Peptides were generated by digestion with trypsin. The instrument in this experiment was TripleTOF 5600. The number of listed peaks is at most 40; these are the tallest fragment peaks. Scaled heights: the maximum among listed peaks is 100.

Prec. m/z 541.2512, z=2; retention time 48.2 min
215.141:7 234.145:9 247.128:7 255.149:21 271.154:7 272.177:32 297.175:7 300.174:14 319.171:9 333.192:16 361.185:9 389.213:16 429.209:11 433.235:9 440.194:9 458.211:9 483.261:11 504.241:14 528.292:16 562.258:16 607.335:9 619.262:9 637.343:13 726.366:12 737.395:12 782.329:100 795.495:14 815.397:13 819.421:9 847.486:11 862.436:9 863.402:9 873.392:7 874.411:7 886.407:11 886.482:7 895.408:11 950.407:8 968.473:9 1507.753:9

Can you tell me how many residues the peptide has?
It has 8 residues.

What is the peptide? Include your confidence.
WIYDDVDR
Conf.: confident, 99%

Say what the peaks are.
a2 = 272.18, b2 = 300.17, y3 = 389.21, y4 = 504.24, y5 = 619.26, y6 = 782.33, y7 = 895.41